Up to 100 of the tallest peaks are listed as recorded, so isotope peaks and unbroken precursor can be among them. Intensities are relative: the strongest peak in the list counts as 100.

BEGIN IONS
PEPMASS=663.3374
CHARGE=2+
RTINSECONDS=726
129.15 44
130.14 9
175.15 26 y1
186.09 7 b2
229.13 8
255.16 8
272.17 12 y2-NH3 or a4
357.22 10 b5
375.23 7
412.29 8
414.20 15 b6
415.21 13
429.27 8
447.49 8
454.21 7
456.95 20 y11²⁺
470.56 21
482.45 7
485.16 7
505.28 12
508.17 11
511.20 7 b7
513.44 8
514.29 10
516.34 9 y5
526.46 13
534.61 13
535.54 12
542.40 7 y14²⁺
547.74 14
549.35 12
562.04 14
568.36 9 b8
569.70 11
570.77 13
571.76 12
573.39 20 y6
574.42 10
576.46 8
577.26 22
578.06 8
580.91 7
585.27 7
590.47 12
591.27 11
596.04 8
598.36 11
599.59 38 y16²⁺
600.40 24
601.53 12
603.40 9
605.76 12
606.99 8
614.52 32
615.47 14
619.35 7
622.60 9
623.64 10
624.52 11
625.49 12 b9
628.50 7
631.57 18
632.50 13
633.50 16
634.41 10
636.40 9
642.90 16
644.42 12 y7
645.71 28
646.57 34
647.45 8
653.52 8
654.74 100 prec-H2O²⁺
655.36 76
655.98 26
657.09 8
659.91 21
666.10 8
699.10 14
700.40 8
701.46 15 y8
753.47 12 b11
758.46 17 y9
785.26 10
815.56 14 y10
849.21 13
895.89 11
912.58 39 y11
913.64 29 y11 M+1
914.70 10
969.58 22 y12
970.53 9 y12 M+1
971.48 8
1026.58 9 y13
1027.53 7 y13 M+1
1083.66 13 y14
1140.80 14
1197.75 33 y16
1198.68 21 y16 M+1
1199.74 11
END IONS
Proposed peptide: KGGGGGPGGGAGGGLNR
Chance of being right: 0.99
Molecular formula: C52H88N22O19
Matched intensity: 36%

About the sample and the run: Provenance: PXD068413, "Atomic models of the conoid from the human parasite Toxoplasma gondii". Organism of origin: Toxoplasma gondii. Digestion: trypsin. Mass spectrometer used: Orbitrap Eclipse. The fragment scans are low resolution (about ±0.5 m/z).